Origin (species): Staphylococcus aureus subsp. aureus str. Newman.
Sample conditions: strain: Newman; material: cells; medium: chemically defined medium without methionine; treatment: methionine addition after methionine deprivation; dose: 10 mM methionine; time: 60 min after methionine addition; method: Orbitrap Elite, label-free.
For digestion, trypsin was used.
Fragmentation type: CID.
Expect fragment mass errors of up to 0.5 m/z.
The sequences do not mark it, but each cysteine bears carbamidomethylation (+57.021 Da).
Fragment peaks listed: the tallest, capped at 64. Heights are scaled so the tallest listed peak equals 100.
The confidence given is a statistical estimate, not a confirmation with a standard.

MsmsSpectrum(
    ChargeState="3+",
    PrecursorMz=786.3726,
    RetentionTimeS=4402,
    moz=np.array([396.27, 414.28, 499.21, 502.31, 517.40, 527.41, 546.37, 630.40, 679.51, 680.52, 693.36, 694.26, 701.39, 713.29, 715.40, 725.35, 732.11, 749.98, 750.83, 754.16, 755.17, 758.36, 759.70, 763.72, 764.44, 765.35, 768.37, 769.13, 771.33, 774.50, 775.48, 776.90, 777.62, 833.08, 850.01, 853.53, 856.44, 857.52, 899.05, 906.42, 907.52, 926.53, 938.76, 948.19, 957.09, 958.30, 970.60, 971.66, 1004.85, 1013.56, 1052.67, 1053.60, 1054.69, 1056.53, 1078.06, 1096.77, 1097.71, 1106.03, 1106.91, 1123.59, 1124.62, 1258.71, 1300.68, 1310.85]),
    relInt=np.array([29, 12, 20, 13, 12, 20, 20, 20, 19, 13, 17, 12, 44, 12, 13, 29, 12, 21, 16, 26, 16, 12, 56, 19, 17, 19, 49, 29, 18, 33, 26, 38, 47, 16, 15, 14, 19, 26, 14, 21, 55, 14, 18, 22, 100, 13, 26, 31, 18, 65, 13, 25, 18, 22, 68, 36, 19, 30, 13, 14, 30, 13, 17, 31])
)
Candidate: AMEIVDNDKELENYM[+15.9949]TQAVK
Conf.: 99%
Monoisotopic mass: 2356.0927 Da; Mass error: +1.4 ppm; Matched intensity: 31%; Precursor neutral mass: 2356.096 Da; Order taken from the database: A1-M2, I4-V5, N7-L11, T16-A18
Annotated peaks: y5 546.37 | y6 693.36 | b14++ 833.08 | y14++ 850.01 | y7 856.44 | b15++ 906.42 | y15++ 907.52 | y16++ or b16++ 957.09 | y8 970.60 | y17++ 1013.56 | b18++ 1056.53 | y18++ 1078.06 | b19++ 1106.03 | b11 1258.71